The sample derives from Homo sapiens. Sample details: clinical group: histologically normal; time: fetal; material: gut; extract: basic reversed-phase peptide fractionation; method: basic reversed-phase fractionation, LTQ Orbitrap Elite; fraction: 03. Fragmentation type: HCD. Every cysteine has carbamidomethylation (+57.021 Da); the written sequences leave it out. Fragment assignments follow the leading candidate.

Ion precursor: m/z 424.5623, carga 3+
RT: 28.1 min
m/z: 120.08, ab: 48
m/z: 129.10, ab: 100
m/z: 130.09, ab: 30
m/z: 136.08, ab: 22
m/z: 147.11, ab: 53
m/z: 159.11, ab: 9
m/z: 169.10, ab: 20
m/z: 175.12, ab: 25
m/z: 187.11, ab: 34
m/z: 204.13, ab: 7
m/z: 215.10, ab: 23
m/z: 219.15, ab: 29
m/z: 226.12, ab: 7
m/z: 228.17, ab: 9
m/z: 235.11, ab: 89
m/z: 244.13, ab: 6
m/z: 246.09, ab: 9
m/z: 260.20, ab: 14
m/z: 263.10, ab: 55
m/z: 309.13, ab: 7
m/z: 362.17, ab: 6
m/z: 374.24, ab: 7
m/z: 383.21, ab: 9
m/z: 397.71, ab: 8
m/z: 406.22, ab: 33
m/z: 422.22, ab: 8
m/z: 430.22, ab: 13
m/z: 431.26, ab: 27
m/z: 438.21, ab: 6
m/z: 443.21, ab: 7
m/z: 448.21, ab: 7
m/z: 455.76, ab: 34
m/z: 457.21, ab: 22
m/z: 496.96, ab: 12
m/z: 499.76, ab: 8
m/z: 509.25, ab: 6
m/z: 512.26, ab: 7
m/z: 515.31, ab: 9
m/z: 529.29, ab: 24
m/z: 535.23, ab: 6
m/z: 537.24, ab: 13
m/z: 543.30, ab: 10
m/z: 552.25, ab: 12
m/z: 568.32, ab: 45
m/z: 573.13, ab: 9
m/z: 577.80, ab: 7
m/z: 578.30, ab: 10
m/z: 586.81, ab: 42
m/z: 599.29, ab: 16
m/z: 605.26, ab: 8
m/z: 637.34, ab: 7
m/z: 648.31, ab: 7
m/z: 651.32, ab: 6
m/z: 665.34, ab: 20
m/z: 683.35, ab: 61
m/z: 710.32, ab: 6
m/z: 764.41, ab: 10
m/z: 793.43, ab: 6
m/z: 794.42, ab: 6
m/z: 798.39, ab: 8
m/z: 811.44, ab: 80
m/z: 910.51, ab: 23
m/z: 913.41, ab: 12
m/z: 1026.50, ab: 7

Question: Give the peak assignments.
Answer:
mz,ion
147.11,y1 +K
260.20,y2 +I
374.24,y3 +N
431.26,y4 +G
568.32,y5 +H
683.35,y6 +D
811.44,y7 +K
406.22,y7²⁺
910.51,y8 +V
455.76,y8²⁺
529.29,y9²⁺ +F
586.81,y10²⁺ +D
215.10,b2 +VD
362.17,b3 +F
129.10,y1-H2O
130.09,y1-NH3
665.34,y6-H2O
793.43,y7-H2O
794.42,y7-NH3
397.71,y7-NH3²⁺
577.80,y10-H2O²⁺
578.30,y10-NH3²⁺
187.11,a2
228.17,internal VK
235.11,internal DF-CO
244.13,internal KD
263.10,internal DF
309.13,internal HGN
422.22,internal HGNI
438.21,internal KDHG
120.08,imm F

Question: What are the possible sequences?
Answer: VDFVKDHGNIK [high, 99%]